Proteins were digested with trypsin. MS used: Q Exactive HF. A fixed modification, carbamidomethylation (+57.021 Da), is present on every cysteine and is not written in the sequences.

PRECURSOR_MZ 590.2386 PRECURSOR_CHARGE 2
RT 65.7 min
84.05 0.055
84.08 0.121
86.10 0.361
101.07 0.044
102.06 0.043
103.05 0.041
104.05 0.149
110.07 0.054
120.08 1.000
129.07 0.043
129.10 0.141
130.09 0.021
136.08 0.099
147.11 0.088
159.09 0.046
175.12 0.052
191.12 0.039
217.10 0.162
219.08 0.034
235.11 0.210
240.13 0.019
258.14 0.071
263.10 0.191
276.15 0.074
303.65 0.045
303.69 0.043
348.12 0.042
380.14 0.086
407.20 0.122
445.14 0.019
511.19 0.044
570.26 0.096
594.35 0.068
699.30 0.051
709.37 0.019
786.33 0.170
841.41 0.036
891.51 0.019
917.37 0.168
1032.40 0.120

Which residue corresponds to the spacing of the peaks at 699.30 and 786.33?
Measured gap 87.03 versus residue mass 87.03: a match to serine (S).

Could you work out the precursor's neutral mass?
Mass (neutral) 1178.463 Da, computed as (m/z − 1.00728) × 2.

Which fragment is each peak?
147.11 (y1+); 276.15 (y2+); 407.20 (y3+); 570.26 (y4+); 699.30 (y5+); 786.33 (y6+); 917.37 (y7+); 1032.40 (y8+); 263.10 (b2+); 129.10 (y1-H2O+); 130.09 (y1-NH3+); 258.14 (y2-H2O+); 235.11 (a2+); 219.08 (int(MS)); 348.12 (int(MSE)); 380.14 (int(SEY)); 511.19 (int(MSEY)); 84.05 (Imm-E-H2O); 84.08 (Imm-K-NH3); 102.06 (Imm-E); 104.05 (Imm-M); 120.08 (Imm-F); 136.08 (Imm-Y)

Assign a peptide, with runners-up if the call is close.
#1 FDMSEYMEK (99%)